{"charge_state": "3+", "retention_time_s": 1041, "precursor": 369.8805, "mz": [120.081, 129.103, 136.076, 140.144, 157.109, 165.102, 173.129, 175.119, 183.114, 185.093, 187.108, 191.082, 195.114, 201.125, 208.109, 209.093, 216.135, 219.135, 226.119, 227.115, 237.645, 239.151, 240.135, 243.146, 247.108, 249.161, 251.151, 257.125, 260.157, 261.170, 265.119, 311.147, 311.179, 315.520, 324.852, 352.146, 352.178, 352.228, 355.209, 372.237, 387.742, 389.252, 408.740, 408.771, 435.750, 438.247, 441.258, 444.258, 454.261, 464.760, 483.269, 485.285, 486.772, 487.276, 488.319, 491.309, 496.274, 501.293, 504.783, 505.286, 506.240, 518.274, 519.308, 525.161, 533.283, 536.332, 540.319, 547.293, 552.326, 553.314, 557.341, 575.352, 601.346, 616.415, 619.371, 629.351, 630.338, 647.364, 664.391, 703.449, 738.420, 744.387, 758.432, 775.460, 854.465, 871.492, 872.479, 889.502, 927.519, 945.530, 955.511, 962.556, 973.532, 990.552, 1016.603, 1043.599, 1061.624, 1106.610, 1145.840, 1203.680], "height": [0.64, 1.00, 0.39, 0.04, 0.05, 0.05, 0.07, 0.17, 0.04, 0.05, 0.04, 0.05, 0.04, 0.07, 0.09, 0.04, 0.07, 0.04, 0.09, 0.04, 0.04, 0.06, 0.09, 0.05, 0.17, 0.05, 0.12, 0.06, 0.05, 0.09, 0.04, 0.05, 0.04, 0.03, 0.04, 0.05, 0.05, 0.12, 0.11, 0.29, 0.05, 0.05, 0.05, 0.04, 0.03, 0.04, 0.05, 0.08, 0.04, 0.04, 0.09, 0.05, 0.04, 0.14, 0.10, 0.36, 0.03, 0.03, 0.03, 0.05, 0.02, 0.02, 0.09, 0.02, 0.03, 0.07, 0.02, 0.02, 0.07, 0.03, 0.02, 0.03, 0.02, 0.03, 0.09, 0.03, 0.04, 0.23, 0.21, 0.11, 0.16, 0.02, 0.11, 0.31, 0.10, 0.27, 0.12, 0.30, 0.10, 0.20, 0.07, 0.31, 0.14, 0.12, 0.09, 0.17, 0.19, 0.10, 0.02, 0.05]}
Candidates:
* RSKFQKNTV [99%]
Chemical formula: C48H82N16O14 | Bonds covered: 6 of 8 | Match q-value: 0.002 | Source protein: ER degradation-enhancing alpha-mannosidase-like protein 2 (EDEM2, Q9BV94) | Residues: 512-520 | Protein's organism: Homo sapiens | Residues whose order the peaks leave open: R1-K3
Fragment assignments: 219.135 [y2]; 372.237 [b3]; 519.308 [b4]; 260.157 [b4(2+)]; 647.364 [b5]; 775.460 [b6]; 889.502 [b7]; 990.552 [b8]; 201.125 [y2-H2O]; 227.115 [b2-NH3]; 355.209 [b3-NH3]; 501.293 [b4-H2O]; 251.151 [b4-H2O(2+)]; 629.351 [b5-H2O]; 630.338 [b5-NH3]; 758.432 [b6-NH3]; 871.492 [b7-H2O]; 872.479 [b7-NH3]; 973.532 [b8-NH3]; 486.772 [b8-H2O(2+)]; 491.309 [a4]; 619.371 [a5]; 962.556 [a8]; 518.274 [FQKN internal]; 120.081 [immonium F]

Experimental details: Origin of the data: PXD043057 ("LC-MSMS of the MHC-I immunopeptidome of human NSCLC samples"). Species: Homo sapiens. Recorded for this sample: material: lung tumor tissue; clinical group: non-small cell lung carcinoma; extract: MHC class I immunoprecipitation (W6/32), eluted peptides. The spectra come from peptides that were not subjected to protease digestion. The experiment used orbitrap as its mass spectrometer.